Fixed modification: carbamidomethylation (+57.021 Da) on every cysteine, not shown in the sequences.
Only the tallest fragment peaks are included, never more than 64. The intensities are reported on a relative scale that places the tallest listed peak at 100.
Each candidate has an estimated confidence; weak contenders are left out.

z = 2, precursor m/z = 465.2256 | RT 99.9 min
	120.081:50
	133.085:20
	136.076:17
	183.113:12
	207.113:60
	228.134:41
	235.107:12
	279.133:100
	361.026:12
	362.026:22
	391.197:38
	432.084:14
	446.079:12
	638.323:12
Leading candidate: LNYLM(+15.99)PY (fairly high)
PTMs: oxidation on M5 | Chemical formula: C44H64N8O12S | Precursor mass error: +0.2 ppm | Bonds covered: 3 of 6 | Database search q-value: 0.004 | Peptide ends: one end was not made by the enzyme | Order taken from the database: L1-N2, L4-M5, P6-Y7
Annotated peaks: 279.13: y2 | 228.13: b2 | 391.20: b3 | 136.08: Imm-Y | 638.32: y5-CH4SO

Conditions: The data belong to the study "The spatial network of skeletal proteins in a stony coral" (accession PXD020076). The sample derives from Stylophora pistillata. The study maps spatial protein–protein interactions among the organic matrix proteins embedded in the skeleton of the stony coral Stylophora pistillata. Cleaned, powdered skeleton was chemically cross-linked with BS3, then decalcified in EDTA, giving EDTA-soluble and EDTA-insoluble protein fractions. Cross-linked peptides were identified by tandem mass spectrometry to build interaction networks. Conditions of this sample: material: skeleton (cleaned skeletal powder); treatment: BS3 cross-linking; extract: EDTA-soluble skeletal organic matrix. Proteins were subjected to digestion with trypsin. Measured on Q Exactive HF.